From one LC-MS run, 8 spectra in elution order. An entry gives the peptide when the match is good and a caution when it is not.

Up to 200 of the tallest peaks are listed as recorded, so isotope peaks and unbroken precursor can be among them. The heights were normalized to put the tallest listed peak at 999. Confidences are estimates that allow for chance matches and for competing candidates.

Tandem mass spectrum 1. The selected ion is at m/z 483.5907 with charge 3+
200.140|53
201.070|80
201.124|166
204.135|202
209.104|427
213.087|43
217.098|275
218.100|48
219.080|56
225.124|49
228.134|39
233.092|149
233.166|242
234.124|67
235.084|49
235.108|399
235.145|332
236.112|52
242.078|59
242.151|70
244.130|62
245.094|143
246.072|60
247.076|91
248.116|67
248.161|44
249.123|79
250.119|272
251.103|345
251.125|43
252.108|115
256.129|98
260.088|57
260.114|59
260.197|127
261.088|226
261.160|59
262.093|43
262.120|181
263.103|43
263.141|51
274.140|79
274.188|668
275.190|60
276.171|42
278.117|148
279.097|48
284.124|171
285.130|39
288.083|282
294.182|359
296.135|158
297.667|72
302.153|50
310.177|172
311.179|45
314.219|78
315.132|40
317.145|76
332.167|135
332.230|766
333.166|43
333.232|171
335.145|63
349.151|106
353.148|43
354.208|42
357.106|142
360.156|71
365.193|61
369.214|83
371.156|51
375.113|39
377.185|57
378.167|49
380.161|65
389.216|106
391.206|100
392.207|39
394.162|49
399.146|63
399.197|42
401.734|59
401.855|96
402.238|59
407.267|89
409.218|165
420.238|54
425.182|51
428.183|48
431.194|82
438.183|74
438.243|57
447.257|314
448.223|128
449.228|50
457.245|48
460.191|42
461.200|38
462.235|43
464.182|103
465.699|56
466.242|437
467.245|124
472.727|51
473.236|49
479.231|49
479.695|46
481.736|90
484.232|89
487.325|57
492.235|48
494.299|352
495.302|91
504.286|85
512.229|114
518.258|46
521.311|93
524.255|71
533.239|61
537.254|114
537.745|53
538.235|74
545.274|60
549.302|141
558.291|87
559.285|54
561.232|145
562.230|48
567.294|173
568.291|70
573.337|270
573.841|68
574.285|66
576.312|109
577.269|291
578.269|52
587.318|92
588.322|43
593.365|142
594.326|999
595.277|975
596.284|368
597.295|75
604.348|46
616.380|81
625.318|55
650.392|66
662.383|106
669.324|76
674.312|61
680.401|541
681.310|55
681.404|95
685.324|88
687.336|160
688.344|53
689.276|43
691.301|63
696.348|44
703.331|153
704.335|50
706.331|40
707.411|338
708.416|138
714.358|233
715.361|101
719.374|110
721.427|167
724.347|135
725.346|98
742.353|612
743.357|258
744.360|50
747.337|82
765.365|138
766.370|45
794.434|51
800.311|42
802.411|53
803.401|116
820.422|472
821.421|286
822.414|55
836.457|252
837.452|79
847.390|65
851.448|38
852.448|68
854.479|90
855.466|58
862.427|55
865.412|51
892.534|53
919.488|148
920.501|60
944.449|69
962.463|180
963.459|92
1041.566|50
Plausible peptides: {"HASLGEFIFDKK[+57.0215]": "low, 45%", "HASLGEFIFDK[+57.0215]K": "very low, 30%"}
Annotation (first sequence):
m/z 204.14: y1
m/z 209.10: b2
m/z 296.14: b3
m/z 297.67: y4(2+)
m/z 314.22: y2-H2O
m/z 332.23: y2
m/z 333.23: y2 13C
m/z 354.21: y5(2+)
m/z 391.21: b4-H2O
m/z 392.21: b4-H2O 13C
m/z 409.22: b4
m/z 438.24: a5
m/z 447.26: y3
m/z 466.24: b5
m/z 467.25: b5 13C
m/z 504.29: internal-IFDK
m/z 576.31: y4-H2O
m/z 577.27: b6-H2O
m/z 578.27: b6-H2O 13C
m/z 594.33: y4
m/z 707.41: y5
m/z 708.42: y5 13C
m/z 714.36: a7
m/z 715.36: a7 13C
m/z 724.35: b7-H2O
m/z 725.35: b7-H2O 13C
m/z 742.35: b7
m/z 743.36: b7 13C
m/z 744.36: b7 13C2
m/z 854.48: y6

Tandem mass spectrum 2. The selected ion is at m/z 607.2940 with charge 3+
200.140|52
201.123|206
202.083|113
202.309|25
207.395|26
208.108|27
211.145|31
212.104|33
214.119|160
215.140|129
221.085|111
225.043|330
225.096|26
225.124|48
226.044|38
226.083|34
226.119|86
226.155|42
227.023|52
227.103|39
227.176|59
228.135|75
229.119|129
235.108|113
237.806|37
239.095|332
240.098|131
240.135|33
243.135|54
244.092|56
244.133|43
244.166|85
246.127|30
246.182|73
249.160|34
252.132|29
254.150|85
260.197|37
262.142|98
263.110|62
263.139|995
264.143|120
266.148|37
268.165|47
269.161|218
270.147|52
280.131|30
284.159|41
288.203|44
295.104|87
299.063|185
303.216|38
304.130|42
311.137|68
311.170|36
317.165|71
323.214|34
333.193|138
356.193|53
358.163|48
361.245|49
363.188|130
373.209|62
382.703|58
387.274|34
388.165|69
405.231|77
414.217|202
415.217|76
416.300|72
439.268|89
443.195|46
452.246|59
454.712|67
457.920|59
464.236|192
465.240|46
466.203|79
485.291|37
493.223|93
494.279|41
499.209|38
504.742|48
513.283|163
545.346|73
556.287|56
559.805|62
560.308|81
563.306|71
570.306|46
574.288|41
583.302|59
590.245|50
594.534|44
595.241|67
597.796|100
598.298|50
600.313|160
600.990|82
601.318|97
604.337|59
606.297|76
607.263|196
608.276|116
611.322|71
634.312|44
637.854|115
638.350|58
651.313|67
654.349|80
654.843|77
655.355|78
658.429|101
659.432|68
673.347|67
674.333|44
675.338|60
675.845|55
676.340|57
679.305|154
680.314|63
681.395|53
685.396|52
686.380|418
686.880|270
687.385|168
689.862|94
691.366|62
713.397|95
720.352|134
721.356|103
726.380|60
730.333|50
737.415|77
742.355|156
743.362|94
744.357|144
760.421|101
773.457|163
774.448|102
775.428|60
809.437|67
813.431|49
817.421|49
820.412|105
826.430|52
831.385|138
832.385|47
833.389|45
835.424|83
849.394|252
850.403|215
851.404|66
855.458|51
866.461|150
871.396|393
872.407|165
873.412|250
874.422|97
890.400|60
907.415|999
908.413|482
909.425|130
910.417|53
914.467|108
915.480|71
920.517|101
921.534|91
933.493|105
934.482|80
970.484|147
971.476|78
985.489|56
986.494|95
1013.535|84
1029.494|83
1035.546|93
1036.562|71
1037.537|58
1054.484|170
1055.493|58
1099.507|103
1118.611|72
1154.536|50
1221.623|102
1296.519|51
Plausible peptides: {"YLHVGGDEVELNC[+57.0215]WK isolated at M+1": "high, 90%"}
PTMs: carbamidomethylation on C13; Calculated mass: 1817.8407 Da; Organism: Galleria mellonella
Annotation:
m/z 249.16: a2
m/z 333.19: y2
m/z 414.22: b3
m/z 415.22: b3 13C
m/z 485.29: a4
m/z 493.22: y3
m/z 513.28: b4
m/z 570.31: b5
m/z 590.25: y4-NH3
m/z 597.80: b11-H2O(2+)
m/z 598.30: b11-H2O(2+) 13C
m/z 720.35: y5
m/z 721.36: y5 13C
m/z 742.36: b7
m/z 743.36: b7 13C
m/z 831.39: y6-H2O
m/z 832.39: y6-H2O 13C
m/z 833.39: y6-H2O 13C2
m/z 849.39: y6
m/z 850.40: y6 13C
m/z 851.40: y6 13C2
m/z 871.40: b8
m/z 872.41: b8 13C
m/z 1099.51: b10

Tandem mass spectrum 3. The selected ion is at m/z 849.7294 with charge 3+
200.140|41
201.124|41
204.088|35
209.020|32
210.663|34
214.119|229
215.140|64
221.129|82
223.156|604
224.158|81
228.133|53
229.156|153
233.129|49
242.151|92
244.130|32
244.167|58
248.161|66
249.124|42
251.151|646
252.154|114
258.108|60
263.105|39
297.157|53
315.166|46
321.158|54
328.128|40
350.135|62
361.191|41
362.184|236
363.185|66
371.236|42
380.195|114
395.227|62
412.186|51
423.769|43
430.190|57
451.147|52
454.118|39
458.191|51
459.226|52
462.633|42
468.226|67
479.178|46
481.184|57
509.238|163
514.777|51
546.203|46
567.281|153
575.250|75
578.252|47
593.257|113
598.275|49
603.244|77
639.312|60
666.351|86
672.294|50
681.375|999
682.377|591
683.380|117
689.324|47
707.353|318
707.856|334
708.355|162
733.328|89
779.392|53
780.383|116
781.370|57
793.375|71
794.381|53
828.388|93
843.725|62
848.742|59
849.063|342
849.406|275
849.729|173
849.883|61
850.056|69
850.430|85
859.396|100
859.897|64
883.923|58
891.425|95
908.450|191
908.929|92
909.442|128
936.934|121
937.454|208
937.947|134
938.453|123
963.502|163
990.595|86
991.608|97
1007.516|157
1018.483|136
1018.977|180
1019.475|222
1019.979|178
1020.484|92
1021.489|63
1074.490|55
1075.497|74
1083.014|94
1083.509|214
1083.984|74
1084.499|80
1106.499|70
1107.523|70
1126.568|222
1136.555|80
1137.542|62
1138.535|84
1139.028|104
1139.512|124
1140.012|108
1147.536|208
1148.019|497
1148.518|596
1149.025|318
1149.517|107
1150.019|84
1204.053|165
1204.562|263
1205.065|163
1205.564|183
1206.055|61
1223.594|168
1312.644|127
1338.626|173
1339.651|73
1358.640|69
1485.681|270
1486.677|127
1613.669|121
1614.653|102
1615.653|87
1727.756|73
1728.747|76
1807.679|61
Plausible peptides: {"HLEEYGVMGDSATAMRDPVFYR isolated at M+3": "high, 90%"}
PTMs: none; Calculated mass: 2543.1573 Da
Annotation:
m/z 223.16: a2
m/z 224.16: a2 13C
m/z 244.13: internal-ATA
m/z 251.15: b2
m/z 252.15: b2 13C
m/z 321.16: y2-NH3
m/z 350.14: internal-EYG
m/z 362.18: b3-H2O
m/z 363.19: b3-H2O 13C
m/z 380.20: b3
m/z 459.23: internal-DPVF
m/z 468.23: y3-NH3
m/z 479.18: internal-EEYG
m/z 509.24: b4
m/z 672.29: b5
m/z 681.38: y5
m/z 682.38: y5 13C
m/z 683.38: y5 13C2
m/z 707.35: y12(2+)
m/z 707.86: y12(2+) 13C
m/z 708.36: y12(2+) 13C2
m/z 793.38: y14(2+)
m/z 828.39: b7
m/z 908.45: y16(2+)
m/z 936.93: y17(2+)
m/z 1018.48: y18(2+)
m/z 1018.98: y18(2+) 13C
m/z 1019.48: y18(2+) 13C2
m/z 1019.98: y18(2+) 13C3
m/z 1074.49: y19-NH3(2+)
m/z 1083.01: y19(2+)
m/z 1083.51: y19(2+) 13C
m/z 1136.56: y9-H2O
m/z 1137.54: y9-NH3
m/z 1147.54: y20(2+)
m/z 1204.05: y21(2+)
m/z 1204.56: y21(2+) 13C
m/z 1205.07: y21(2+) 13C2
m/z 1205.56: y21(2+) 13C3

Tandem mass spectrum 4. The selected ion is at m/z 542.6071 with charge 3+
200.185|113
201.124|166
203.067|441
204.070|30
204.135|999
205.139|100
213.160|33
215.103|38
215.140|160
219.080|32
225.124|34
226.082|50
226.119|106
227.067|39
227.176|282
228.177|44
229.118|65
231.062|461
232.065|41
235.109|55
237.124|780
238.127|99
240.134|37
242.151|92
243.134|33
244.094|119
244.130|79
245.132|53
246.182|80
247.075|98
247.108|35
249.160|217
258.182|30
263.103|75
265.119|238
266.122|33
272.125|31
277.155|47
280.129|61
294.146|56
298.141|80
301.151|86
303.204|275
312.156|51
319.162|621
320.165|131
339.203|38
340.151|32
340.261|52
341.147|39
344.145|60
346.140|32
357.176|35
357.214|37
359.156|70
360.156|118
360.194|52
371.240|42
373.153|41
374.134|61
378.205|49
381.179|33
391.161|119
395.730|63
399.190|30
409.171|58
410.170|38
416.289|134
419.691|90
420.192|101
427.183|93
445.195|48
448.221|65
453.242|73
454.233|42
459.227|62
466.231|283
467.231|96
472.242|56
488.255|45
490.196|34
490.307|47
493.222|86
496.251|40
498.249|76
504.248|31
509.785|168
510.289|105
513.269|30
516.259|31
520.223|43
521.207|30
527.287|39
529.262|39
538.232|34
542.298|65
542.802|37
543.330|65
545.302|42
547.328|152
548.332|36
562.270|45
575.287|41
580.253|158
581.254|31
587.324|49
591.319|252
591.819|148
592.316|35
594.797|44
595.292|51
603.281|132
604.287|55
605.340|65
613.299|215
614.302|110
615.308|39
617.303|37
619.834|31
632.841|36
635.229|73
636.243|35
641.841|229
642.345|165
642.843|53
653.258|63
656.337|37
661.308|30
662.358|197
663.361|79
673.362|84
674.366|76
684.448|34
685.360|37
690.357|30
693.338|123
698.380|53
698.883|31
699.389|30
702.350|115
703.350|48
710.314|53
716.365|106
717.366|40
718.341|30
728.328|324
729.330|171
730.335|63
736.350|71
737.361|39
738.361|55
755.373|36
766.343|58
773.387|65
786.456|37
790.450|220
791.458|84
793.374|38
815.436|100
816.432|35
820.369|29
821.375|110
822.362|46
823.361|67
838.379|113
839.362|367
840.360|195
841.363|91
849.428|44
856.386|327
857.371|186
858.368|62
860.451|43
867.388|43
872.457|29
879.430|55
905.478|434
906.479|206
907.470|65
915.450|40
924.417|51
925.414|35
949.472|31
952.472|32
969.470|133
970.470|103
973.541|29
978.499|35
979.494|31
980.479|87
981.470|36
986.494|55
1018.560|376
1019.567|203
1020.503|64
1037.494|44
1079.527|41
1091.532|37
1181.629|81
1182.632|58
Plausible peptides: none found

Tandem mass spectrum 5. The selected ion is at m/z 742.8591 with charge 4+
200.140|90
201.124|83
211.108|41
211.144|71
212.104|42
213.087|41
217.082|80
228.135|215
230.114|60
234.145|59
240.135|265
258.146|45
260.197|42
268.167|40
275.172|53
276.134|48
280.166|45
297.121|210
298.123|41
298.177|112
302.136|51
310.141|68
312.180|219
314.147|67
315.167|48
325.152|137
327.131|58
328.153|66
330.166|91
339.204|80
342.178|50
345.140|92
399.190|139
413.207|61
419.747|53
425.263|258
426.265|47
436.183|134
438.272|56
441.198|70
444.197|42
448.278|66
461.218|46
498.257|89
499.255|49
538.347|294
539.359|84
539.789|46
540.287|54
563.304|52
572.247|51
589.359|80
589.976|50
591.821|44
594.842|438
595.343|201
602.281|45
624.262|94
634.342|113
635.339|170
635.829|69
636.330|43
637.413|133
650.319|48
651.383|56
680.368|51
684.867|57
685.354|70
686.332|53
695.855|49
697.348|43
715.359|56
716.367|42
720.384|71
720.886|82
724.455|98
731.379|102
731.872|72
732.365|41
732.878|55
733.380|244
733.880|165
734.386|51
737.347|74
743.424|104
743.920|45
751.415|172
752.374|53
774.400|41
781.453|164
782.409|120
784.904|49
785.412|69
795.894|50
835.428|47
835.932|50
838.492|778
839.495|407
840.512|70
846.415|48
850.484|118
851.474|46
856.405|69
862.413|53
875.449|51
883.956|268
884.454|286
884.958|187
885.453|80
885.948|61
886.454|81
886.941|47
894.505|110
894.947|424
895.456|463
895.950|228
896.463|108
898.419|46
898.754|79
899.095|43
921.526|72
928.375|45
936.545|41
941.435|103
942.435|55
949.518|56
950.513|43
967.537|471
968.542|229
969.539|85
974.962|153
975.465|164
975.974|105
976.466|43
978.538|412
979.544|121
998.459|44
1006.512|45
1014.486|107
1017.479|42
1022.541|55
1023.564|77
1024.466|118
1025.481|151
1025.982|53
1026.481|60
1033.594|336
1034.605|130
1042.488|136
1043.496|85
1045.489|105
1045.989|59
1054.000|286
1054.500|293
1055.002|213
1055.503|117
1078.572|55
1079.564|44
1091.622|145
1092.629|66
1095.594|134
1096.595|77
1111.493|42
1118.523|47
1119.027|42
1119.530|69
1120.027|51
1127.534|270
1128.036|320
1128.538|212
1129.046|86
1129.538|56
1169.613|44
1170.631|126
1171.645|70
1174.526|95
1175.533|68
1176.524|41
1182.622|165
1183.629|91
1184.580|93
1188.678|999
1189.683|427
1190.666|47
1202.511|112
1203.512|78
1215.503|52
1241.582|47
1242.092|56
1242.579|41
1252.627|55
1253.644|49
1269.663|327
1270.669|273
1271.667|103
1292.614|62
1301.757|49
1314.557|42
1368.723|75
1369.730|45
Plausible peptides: unassigned

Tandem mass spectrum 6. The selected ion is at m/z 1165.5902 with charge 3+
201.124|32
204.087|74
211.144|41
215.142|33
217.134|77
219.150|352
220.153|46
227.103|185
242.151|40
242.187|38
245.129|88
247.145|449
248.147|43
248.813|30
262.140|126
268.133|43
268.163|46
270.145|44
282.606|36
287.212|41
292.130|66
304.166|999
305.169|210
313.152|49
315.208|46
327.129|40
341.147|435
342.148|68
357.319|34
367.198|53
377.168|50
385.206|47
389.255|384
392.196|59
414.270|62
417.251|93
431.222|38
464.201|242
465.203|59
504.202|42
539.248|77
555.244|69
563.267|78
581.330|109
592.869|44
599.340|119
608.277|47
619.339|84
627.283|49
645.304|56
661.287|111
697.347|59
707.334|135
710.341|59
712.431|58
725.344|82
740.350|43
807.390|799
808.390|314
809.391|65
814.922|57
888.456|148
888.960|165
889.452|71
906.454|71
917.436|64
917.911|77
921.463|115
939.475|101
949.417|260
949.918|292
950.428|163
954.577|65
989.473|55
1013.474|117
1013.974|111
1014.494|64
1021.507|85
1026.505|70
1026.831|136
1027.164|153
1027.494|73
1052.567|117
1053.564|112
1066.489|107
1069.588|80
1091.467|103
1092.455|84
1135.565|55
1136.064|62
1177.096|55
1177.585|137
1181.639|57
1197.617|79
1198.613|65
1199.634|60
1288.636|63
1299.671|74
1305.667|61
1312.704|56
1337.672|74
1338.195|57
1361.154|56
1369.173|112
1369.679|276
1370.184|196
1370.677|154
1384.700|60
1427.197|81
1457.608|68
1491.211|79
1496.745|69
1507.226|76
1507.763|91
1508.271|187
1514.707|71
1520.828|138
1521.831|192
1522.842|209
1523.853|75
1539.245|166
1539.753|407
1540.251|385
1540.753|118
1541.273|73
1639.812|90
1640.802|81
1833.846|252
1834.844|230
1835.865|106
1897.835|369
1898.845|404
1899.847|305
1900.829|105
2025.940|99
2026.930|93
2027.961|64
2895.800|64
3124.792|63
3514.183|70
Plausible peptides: {"FVGLPENPTSVTLIKPPFVM[+15.9949]EDC[+57.0215]VPFVSDDK isolated at M+1": "high, 90%", "FVGLPEN[+0.9840]PTSVTLIKPPFVM[+15.9949]EDC[+57.0215]VPFVSDDK": "very low, 10%"}
PTMs: oxidation on M20 and carbamidomethylation on C23; Calculated mass: 3492.7197 Da
Annotation (first sequence):
m/z 219.15: a2
m/z 220.15: a2 13C
m/z 247.15: b2
m/z 248.15: b2 13C
m/z 262.14: y2
m/z 304.17: b3
m/z 305.17: b3 13C
m/z 313.15: internal-NPT
m/z 341.15: internal-PEN
m/z 342.15: internal-PEN 13C
m/z 377.17: y3
m/z 389.26: a4
m/z 417.25: b4
m/z 464.20: y4
m/z 465.20: y4 13C
m/z 539.25: internal-PENPT
m/z 563.27: y5
m/z 599.34: internal-PTSVTL
m/z 661.29: internal-PFVSDD
m/z 710.34: y6
m/z 740.35: b7-NH3
m/z 807.39: y7
m/z 808.39: y7 13C
m/z 809.39: y7 13C2
m/z 888.46: y8-H2O
m/z 889.45: y8-H2O 13C
m/z 906.45: y8
m/z 949.42: y16(2+)
m/z 949.92: y16(2+) 13C
m/z 950.43: y16(2+) 13C2
m/z 1013.47: y17(2+)
m/z 1013.97: y17(2+) 13C
m/z 1066.49: y9
m/z 1177.10: y20(2+)
m/z 1369.17: y24(2+)
m/z 1369.68: y24(2+) 13C
m/z 1370.18: y24(2+) 13C2
m/z 1370.68: y24(2+) 13C3
m/z 1457.61: y12
m/z 1539.25: y27(2+)
m/z 1539.75: y27(2+) 13C
m/z 1540.25: y27(2+) 13C2
m/z 1540.75: y27(2+) 13C3
m/z 1833.85: y16-CH4SO
m/z 1834.84: y16-CH4SO 13C
m/z 1897.84: y16
m/z 1898.85: y16 13C
m/z 1899.85: y16 13C2
m/z 2025.94: y17
m/z 2026.93: y17 13C

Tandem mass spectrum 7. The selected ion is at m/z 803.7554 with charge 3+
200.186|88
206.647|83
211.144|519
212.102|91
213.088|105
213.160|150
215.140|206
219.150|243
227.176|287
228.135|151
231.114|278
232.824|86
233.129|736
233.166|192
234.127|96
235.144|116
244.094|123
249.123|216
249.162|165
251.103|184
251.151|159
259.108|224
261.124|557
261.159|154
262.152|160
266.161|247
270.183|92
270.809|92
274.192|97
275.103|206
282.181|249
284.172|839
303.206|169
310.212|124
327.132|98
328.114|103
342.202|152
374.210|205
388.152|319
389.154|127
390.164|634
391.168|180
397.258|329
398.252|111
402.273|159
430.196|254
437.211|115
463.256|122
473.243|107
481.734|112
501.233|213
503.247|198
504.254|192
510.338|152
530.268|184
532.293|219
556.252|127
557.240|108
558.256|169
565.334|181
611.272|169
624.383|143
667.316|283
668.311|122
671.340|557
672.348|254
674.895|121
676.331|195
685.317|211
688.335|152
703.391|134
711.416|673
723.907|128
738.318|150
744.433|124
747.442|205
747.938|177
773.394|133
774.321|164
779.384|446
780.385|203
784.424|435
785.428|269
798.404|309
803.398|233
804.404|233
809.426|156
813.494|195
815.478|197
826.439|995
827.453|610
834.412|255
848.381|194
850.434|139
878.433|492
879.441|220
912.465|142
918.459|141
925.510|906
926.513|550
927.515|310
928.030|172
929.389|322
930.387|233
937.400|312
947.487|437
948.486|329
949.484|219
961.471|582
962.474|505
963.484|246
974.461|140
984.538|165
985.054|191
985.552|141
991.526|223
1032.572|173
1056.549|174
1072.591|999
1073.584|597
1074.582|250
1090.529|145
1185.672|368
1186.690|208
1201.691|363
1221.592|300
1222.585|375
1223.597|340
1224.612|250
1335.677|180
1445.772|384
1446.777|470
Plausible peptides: {"IPAPYEIYPYLFDDSNILHK isolated at M+1": "high, 90%"}
PTMs: none; Calculated mass: 2407.2100 Da; Organism: Galleria mellonella
Annotation:
m/z 211.14: b2
m/z 266.16: y2-H2O
m/z 282.18: b3
m/z 284.17: y2
m/z 374.21: internal-IYP
m/z 390.16: internal-PYE
m/z 391.17: internal-PYE 13C
m/z 397.26: y3
m/z 430.20: internal-DSNI
m/z 503.25: internal-PYEI
m/z 504.25: internal-PYEI 13C
m/z 510.34: y4
m/z 558.26: internal-PAPYE
m/z 624.38: y5
m/z 671.34: b6
m/z 672.35: b6 13C
m/z 711.42: y6
m/z 784.42: b7
m/z 785.43: b7 13C
m/z 826.44: y7
m/z 947.49: b8
m/z 948.49: b8 13C
m/z 949.48: b8 13C2

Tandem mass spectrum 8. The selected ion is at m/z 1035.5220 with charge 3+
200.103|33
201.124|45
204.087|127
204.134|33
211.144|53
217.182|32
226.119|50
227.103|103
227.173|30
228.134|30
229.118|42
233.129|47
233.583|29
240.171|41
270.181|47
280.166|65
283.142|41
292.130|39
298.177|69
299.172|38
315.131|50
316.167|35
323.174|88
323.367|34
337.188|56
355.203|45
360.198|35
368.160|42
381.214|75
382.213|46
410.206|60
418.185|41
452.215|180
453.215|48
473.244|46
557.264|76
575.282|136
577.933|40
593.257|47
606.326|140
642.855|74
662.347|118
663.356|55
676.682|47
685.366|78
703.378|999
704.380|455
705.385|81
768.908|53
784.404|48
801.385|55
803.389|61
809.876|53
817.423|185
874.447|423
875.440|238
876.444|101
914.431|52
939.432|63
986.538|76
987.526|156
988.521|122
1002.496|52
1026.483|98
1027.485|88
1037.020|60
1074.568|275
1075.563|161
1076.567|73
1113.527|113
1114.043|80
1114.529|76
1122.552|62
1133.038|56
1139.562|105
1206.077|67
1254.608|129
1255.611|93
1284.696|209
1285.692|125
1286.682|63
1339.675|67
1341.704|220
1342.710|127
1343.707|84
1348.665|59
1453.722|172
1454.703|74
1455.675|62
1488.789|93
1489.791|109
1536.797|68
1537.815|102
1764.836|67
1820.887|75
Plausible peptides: {"GPAPEPLSNYLDAQYFGPISIGNPPQSFK": "very high, 99%"}
PTMs: none; Calculated mass: 3103.5291 Da; Precursor mass error: +4.9 ppm; Organism: Galleria mellonella
Annotation:
m/z 200.10: internal-AQ
m/z 201.12: internal-LS
m/z 211.14: internal-PL
m/z 226.12: b3
m/z 227.10: internal-PE
m/z 229.12: internal-LD
m/z 280.17: internal-PLS-H2O
m/z 292.13: internal-QY
m/z 298.18: internal-PLS
m/z 315.13: internal-DAQ
m/z 323.17: b4
m/z 368.16: internal-YFG
m/z 381.21: y3
m/z 410.21: internal-PPQS
m/z 452.22: b5
m/z 453.22: b5 13C
m/z 575.28: internal-PLSNY
m/z 606.33: y5
m/z 642.86: y12(2+)
m/z 662.35: b7
m/z 663.36: b7 13C
m/z 685.37: y6-H2O
m/z 703.38: y6
m/z 704.38: y6 13C
m/z 705.39: y6 13C2
m/z 817.42: y7
m/z 874.45: y8
m/z 987.53: y9
m/z 1026.48: b10
m/z 1027.49: b10 13C
m/z 1074.57: y10
m/z 1075.56: y10 13C
m/z 1076.57: y10 13C2
m/z 1122.55: b11-NH3
m/z 1139.56: b11
m/z 1254.61: b12
m/z 1255.61: b12 13C
m/z 1284.70: y12
m/z 1285.69: y12 13C
m/z 1341.70: y13
m/z 1342.71: y13 13C
m/z 1343.71: y13 13C2
m/z 1453.72: b14
m/z 1488.79: y14
m/z 1489.79: y14 13C
m/z 1820.89: b17

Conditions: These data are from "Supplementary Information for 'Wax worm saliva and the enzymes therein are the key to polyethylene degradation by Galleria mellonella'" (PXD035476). Sampled organism(s): Galleria mellonella. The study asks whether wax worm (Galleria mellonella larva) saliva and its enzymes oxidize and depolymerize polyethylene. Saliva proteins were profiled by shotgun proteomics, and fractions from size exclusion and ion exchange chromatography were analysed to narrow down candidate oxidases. Sample conditions: material: saliva; time: larva; medium: beeswax. The proteins were cleaved with trypsin. Spectra were acquired on Q Exactive HF.